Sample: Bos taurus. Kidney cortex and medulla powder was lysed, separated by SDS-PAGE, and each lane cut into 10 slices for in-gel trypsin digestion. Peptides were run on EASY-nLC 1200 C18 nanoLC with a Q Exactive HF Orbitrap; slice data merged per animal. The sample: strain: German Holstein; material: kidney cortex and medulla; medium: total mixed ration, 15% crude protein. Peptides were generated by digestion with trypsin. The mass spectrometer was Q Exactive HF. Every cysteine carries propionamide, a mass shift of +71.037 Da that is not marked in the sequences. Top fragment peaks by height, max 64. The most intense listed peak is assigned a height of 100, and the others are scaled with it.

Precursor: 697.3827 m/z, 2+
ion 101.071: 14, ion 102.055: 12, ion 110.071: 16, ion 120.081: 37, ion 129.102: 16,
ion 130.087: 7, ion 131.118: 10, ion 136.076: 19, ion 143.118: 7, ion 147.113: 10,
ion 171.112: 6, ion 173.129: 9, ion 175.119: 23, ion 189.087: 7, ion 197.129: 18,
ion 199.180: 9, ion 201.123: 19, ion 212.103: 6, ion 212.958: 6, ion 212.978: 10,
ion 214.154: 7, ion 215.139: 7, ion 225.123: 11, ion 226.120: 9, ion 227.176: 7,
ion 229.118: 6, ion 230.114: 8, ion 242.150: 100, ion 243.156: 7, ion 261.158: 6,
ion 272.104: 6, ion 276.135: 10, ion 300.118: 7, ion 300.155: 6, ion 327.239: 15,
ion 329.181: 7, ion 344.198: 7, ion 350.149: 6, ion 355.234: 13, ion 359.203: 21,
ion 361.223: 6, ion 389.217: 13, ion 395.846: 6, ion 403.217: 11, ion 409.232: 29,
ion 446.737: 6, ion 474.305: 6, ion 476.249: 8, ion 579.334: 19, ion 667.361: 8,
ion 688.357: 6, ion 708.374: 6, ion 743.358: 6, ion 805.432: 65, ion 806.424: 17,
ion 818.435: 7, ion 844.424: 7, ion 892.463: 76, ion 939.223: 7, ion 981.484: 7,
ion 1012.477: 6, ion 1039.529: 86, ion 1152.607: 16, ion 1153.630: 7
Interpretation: GALIFSPEGLPHR - high, 99%
Formula: C64H100N18O17
Calculated monoisotopic mass: 1392.7514 Da
Error: -0.4 ppm
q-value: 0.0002
Species: Bos taurus
Observed mass: 1392.751 Da
Order not fixed by the main ion series: G1-L3, G9-L10, P11-H12
Peak assignments:
  242.150 b3
  1039.529 y9
  892.463 y8
  805.432 y7
  120.081 immonium F
  409.232 y3
  175.119 y1
  579.334 y5
  1152.607 y10
  110.071 immonium H
  327.239 a4
  101.071 a2
  355.234 b4
  102.055 immonium E
  403.217 y7 2+
  199.180 int(LI-CO)
  143.118 int(GL-CO)
  214.154 a3
  227.176 int(LI)
  261.158 int(IF)
  171.112 int(GL)
  300.155 int(EGL)
  708.374 y6
  446.737 y8 2+